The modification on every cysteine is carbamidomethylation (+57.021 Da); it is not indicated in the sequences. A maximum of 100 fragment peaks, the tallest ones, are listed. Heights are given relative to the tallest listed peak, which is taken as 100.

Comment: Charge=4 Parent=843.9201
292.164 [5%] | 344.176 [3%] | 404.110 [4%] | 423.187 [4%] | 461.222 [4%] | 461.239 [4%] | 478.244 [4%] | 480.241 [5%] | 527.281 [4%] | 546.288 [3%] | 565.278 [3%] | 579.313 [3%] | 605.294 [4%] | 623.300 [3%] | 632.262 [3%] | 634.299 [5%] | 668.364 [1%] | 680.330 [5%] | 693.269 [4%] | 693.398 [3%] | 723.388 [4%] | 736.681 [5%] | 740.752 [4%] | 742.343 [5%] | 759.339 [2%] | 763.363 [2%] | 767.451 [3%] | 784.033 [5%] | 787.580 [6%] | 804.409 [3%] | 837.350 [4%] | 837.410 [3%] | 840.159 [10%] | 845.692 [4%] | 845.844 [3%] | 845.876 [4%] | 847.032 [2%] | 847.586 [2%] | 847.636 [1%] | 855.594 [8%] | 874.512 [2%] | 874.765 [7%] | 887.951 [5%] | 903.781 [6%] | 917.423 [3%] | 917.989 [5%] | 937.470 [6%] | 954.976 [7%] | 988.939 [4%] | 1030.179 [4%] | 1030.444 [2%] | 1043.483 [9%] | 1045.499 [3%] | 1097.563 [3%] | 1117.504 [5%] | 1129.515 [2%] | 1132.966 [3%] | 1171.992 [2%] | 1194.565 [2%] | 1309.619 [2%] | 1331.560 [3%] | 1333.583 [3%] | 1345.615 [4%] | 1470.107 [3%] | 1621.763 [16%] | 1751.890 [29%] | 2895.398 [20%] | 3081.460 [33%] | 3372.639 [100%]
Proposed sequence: YKWSVSGDREDAAGVPDAPSHFQHTAGLVFK
How sure: uncertain
Measured neutral mass: 3371.651 Da
Peak labels: 3372.639 is parent, 3081.460 is y(29), 1751.890 is y(16), 2895.398 is y(28), 1621.763 is b(15), 874.765 is y(25)^3, 903.781 is y(26)^3, 292.164 is b(2), 461.222 is b(3)-NH3, 478.244 is b(3), 565.278 is b(4), 917.423 is b(17)^2

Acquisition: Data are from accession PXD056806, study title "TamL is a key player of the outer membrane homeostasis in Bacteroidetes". organism=Flavobacterium johnsoniae. Recorded for this sample: medium: CYE medium. Cleavage enzyme: trypsin. MS/MS acquired on timsTOF Pro.